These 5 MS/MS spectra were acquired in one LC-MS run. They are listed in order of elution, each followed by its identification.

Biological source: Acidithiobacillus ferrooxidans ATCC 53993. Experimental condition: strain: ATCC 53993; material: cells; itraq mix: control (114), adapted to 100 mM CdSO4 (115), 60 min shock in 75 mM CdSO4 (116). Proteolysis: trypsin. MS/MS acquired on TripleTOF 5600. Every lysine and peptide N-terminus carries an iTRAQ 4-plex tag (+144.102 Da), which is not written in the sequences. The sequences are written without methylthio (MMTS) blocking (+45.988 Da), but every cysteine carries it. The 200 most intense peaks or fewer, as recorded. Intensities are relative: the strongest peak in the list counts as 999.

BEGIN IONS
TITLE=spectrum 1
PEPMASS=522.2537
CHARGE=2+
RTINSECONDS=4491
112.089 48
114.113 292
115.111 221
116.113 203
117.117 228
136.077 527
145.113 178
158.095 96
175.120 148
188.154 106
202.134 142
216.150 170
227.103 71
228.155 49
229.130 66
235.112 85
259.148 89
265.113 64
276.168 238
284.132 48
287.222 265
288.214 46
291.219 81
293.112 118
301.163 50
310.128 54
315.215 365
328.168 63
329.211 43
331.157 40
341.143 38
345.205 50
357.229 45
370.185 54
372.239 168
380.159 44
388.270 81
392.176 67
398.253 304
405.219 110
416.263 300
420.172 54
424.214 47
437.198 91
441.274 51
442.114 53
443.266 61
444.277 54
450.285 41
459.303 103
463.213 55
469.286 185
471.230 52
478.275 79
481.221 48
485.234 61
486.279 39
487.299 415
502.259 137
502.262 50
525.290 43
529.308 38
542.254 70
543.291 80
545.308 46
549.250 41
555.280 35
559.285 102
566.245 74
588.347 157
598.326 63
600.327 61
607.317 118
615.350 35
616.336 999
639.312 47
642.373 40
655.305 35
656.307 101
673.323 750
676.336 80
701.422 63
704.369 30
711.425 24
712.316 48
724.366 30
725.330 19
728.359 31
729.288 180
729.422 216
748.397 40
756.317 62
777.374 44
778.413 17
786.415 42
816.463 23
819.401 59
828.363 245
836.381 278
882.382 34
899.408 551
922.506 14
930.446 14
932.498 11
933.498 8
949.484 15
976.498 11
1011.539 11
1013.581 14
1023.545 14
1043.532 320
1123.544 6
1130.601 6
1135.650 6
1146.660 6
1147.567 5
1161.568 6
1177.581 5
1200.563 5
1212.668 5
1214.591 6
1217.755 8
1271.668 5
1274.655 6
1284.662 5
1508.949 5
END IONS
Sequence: AVYECLR, 99%
Peak annotations: 114.113 -> reporter, 115.111 -> reporter, 116.113 -> reporter, 117.117 -> reporter, 136.077 -> imm(Y), 158.095 -> y1-NH3, 175.120 -> y1, 188.154 -> a1, 216.150 -> b1, 287.222 -> a2, 315.215 -> b2, 420.172 -> y3-NH3, 437.198 -> y3, 450.285 -> a3, 478.275 -> b3, 566.245 -> y4, 607.317 -> b4, 756.317 -> b5, 828.363 -> y6

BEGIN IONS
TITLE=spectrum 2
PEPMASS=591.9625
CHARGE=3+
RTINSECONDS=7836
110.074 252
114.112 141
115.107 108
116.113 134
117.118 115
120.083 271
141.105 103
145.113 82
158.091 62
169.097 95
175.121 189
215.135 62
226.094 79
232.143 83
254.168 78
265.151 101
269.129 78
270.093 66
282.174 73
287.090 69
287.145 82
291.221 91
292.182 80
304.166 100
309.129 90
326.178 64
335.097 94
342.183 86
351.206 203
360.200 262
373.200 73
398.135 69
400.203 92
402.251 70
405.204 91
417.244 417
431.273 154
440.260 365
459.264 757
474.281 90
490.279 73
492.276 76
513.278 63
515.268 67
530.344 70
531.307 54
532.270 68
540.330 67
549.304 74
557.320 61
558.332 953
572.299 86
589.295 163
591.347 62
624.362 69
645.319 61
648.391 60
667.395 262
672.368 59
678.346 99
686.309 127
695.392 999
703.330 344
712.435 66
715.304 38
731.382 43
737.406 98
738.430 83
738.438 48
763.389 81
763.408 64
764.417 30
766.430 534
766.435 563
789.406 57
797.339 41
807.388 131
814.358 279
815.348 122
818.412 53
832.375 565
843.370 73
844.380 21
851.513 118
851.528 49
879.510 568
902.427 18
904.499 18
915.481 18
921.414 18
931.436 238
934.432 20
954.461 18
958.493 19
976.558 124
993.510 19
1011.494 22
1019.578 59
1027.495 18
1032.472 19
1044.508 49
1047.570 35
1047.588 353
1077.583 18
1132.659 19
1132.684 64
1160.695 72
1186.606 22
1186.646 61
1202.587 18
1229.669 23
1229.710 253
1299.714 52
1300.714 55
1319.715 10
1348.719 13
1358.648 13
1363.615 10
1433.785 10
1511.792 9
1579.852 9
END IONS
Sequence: FISVGDGFEEFQVR, 90%
Peak annotations: 114.112 -> reporter, 115.107 -> reporter, 116.113 -> reporter, 117.118 -> reporter, 120.083 -> imm(F), 158.091 -> y1-NH3, 175.121 -> y1, 292.182 -> b1, 402.251 -> y3, 474.281 -> b3-H2O, 531.307 -> y4-H2O, 549.304 -> y4, 648.391 -> b5, 678.346 -> y5, 763.408 -> b6, 764.417 -> b6+i, 789.406 -> y6-H2O, 807.388 -> y6, 954.461 -> y7, 1011.494 -> y8

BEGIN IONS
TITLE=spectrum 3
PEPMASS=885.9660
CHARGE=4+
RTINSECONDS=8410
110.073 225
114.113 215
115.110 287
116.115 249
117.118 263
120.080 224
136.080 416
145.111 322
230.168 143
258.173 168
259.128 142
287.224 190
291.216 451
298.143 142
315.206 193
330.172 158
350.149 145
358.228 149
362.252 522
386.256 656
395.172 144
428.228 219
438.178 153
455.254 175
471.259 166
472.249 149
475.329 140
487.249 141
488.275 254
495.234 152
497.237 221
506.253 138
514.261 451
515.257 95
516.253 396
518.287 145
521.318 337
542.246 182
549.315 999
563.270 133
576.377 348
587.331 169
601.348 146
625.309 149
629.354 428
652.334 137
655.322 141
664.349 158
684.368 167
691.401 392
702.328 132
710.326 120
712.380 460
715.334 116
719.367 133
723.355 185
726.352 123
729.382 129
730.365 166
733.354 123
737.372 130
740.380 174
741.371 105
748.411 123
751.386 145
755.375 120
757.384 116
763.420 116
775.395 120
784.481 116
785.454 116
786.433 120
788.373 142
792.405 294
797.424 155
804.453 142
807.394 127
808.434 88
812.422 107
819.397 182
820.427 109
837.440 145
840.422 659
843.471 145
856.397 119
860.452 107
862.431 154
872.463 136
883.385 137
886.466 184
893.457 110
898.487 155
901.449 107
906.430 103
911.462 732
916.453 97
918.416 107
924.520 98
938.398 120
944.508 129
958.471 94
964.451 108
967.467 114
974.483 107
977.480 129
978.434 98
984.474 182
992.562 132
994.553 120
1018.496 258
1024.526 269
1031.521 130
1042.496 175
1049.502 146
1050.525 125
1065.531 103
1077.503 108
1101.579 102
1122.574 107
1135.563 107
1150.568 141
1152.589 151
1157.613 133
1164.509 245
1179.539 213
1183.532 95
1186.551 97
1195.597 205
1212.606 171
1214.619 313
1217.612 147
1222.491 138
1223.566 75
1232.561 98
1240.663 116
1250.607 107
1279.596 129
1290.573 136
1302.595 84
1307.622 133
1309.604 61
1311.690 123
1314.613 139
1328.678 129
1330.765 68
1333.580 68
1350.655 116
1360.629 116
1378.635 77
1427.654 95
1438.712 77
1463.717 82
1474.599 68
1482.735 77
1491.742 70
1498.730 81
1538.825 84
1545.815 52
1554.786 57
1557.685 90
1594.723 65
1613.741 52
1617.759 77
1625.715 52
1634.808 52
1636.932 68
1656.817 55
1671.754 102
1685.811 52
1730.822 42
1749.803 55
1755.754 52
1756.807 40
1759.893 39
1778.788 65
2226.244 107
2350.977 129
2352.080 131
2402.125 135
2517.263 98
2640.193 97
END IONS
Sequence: GIAYYQAIQGAQENPRPAEEAFSTLDTLAK, 90%
Peak annotations: 114.113 -> reporter, 115.110 -> reporter, 116.115 -> reporter, 117.118 -> reporter, 120.080 -> imm(F), 287.224 -> a2, 291.216 -> y1, 315.206 -> b2, 362.252 -> y2, 386.256 -> b3, 475.329 -> y3, 488.275 -> y8-NH3(2+), 497.237 -> internal ENPR, 521.318 -> a4, 549.315 -> b4, 576.377 -> y4, 691.401 -> y5, 712.380 -> b5, 726.352 -> y12-NH3(2+), 807.394 -> y28(4+), 840.422 -> b6, 893.457 -> b7-H2O, 911.462 -> b7, 992.562 -> y8, 1024.526 -> b8, 1122.574 -> y19-NH3(2+), 1135.563 -> b9-NH3, 1152.589 -> b9, 1157.613 -> y20-H2O(2+), 1250.607 -> y22-NH3(2+), 1309.604 -> b23-H2O(2+), 1360.629 -> b24-NH3(2+), 1730.822 -> b15-H2O, 2402.125 -> b21, 2517.263 -> y22

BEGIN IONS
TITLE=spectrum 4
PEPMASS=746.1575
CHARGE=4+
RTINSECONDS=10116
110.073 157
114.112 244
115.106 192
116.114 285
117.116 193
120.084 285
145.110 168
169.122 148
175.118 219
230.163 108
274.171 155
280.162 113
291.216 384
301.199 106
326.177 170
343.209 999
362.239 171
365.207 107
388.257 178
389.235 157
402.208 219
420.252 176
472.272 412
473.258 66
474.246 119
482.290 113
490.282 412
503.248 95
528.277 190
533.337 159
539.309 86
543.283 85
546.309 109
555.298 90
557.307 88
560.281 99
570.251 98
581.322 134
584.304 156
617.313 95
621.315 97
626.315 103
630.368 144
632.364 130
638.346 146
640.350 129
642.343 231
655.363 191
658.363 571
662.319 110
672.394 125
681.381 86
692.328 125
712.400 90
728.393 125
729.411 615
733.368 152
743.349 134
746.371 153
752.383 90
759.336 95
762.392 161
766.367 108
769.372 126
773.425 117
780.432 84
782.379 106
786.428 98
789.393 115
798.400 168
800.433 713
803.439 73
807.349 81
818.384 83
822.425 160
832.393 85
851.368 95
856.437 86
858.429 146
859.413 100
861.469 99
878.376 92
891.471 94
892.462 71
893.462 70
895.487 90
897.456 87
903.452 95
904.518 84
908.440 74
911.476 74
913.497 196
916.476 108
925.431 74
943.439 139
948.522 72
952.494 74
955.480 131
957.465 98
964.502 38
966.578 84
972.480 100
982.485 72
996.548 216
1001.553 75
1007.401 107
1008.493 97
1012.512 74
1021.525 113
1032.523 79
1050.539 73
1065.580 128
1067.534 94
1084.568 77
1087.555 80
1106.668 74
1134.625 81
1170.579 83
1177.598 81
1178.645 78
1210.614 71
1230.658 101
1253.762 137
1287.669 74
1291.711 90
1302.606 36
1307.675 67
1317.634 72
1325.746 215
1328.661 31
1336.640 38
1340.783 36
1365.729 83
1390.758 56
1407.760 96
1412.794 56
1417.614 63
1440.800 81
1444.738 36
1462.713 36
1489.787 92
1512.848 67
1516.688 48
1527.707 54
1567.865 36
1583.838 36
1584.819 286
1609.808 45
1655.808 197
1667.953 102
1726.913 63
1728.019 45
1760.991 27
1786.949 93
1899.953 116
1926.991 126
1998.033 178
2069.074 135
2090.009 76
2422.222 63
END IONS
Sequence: IMTPAAALAAGSDFLVVGRPVTAAVDPAR, 90%
Peak annotations: 114.112 -> reporter, 115.106 -> reporter, 116.114 -> reporter, 117.116 -> reporter, 145.110 -> whole tag, 175.118 -> y1, 326.177 -> y3-NH3, 343.209 -> y3, 389.235 -> b2, 472.272 -> b3-H2O, 490.282 -> b3, 557.307 -> y5, 640.350 -> b5-H2O, 658.363 -> b5, 681.381 -> y7-H2O, 729.411 -> b6, 800.433 -> b7, 996.548 -> y10, 1134.625 -> y11-H2O, 1291.711 -> y13-NH3, 1390.758 -> y14-NH3, 1667.953 -> y16, 2069.074 -> y21

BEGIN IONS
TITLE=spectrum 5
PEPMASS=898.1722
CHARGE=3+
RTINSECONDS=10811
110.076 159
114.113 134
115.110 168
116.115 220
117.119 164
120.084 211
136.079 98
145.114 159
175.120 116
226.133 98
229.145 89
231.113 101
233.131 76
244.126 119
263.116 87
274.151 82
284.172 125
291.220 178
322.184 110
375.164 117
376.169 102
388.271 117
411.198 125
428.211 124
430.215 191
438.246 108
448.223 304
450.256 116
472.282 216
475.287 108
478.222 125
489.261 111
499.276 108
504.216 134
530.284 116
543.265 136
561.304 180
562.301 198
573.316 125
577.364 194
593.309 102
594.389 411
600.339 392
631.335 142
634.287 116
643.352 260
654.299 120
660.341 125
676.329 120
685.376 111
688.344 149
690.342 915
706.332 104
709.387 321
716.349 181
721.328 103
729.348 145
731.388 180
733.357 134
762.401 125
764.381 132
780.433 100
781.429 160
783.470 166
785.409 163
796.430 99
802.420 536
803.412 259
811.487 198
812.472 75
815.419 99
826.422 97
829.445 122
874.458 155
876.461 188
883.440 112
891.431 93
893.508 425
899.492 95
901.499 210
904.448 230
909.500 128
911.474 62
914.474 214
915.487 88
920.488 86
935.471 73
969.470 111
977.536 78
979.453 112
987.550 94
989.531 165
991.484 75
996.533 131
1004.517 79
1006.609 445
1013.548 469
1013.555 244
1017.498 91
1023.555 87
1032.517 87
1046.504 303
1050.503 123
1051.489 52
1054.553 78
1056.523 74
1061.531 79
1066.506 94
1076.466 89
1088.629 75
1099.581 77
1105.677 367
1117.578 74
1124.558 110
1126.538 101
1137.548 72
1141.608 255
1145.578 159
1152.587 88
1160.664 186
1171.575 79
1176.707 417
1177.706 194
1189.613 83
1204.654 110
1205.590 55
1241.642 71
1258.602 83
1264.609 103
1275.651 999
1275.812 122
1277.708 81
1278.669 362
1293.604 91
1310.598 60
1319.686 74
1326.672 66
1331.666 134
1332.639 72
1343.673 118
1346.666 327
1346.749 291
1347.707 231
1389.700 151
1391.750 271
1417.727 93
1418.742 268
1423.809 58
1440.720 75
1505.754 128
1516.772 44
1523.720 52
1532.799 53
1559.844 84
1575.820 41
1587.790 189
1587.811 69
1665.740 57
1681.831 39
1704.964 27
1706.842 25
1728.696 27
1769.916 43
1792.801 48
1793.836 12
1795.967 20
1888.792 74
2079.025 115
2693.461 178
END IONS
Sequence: RLAGTPASDFDAAVAVLIADFRK, 99%
Peak annotations: 114.113 -> reporter, 115.110 -> reporter, 116.115 -> reporter, 117.119 -> reporter, 291.220 -> y1, 577.364 -> y3-NH3, 594.389 -> y3, 780.433 -> y5, 785.409 -> b15-H2O(2+), 811.487 -> b7, 996.533 -> b9-NH3, 1006.609 -> y7, 1013.548 -> b9, 1105.677 -> y8, 1176.707 -> y9, 1177.706 -> y9+i, 1258.602 -> b11-NH3, 1275.651 -> b11, 1275.812 -> y10, 1346.666 -> b12, 1346.749 -> precursor(2+), 1417.727 -> b13, 1516.772 -> b14, 1587.811 -> b15